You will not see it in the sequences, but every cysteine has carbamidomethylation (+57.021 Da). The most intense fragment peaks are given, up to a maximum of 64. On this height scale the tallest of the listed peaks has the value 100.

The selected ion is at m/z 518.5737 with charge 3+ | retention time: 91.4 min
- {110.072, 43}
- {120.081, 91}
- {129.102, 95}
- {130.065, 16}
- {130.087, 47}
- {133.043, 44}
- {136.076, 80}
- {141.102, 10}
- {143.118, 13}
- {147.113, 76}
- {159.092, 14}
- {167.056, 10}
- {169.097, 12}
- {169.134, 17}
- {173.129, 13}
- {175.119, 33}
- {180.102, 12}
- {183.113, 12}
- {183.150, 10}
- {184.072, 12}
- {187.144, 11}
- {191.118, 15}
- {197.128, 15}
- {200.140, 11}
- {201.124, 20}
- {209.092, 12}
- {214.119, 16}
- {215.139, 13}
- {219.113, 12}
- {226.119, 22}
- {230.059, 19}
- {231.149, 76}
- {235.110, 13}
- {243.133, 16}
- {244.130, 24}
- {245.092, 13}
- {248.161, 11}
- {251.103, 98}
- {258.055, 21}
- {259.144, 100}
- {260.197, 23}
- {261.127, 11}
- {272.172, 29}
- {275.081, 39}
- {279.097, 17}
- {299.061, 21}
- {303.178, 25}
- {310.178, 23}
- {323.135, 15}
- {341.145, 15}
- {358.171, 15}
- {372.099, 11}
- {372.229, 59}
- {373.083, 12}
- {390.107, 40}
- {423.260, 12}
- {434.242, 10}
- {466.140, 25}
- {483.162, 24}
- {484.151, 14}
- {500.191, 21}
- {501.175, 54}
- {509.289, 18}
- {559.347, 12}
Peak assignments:
ion	m/z
immonium H	110.072
immonium F	120.081
y1-H2O	129.102
y1-NH3	130.087
immonium Y	136.076
y1	147.113
immonium W	159.092
y2	248.161
a2	251.103
b2	279.097
y3	434.242
Top hit: DYAFANHSVDWTK
Probability correct: 90%
PTMs: none | Molecular formula: C71H96N18O22 | Monoisotopic mass: 1552.6947 Da | Explained intensity: 33% | Protein: Probable acyl-coenzyme A oxidase acox-1.5 (acox-1.5, P34355) | Residues the ladder does not order: D1-Y2, A3-D10

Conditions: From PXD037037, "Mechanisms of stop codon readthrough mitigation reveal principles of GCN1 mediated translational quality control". The study's record names Caenorhabditis elegans and Homo sapiens. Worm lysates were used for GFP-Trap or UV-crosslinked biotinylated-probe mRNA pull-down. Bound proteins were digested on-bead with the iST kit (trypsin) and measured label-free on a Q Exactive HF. The proteins had been digested by trypsin. Instrument: Q Exactive HF (fragmentation by HCD).